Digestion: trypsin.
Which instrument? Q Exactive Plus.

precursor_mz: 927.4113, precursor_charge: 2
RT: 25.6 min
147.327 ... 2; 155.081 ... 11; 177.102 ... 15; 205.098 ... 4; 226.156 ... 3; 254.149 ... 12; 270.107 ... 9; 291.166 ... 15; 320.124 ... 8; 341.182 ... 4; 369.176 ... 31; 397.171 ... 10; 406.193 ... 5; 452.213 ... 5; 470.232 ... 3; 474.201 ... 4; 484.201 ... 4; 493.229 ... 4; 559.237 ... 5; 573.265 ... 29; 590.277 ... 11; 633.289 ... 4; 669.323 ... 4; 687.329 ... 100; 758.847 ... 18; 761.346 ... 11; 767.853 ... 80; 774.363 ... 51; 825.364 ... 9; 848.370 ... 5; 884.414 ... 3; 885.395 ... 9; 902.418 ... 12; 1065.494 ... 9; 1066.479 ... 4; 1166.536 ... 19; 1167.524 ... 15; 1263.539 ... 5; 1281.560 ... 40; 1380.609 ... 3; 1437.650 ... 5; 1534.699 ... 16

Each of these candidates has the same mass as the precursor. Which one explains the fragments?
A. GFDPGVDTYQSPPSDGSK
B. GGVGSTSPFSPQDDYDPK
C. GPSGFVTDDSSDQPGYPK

Answer: A
Count the b and y ions that match: 18 for A, 0 for B and 2 for C.

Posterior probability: 99%
Peaks accounted for: y7 (687.329) | y15++ (767.853) | y8 (774.363) | y12 (1281.560) | internal-DPGV (369.176) | b6 (573.265) | y11 (1166.536) | y15-H2O++ (758.847) | y15 (1534.699) | y3 (291.166) | a2 (177.102) | internal-PGV (254.149) | y9 (902.418) | internal-PG (155.081) | y6 (590.277) | internal-PPSD (397.171) | internal-DPG (270.107) | y9-NH3 (885.395) | y16++ (825.364) | y10 (1065.494) | b3 (320.124) | y14 (1437.650) | y4 (406.193) | y12-H2O (1263.539) | b5 (474.201) | y7-H2O (669.323) | internal-PGVDTY (633.289) | b2 (205.098) | y5 (493.229) | y9-H2O (884.414)